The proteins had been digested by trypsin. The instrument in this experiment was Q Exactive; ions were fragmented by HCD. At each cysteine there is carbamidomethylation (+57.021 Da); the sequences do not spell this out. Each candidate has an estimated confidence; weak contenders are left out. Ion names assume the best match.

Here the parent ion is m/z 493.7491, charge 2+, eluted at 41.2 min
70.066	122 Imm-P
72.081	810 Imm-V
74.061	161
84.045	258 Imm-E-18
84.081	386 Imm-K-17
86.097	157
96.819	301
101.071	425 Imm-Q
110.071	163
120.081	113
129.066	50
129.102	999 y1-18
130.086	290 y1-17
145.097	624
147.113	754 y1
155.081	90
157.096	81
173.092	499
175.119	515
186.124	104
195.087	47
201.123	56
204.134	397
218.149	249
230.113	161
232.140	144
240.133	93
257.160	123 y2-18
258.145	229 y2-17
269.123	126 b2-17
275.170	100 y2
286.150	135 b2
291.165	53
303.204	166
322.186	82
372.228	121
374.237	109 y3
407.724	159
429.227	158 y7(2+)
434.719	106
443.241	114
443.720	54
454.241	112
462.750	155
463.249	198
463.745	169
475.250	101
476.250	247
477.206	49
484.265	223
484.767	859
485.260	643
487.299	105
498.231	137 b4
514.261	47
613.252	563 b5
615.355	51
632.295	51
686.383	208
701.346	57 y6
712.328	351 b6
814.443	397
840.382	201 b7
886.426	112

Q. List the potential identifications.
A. ERPDDVQK, confident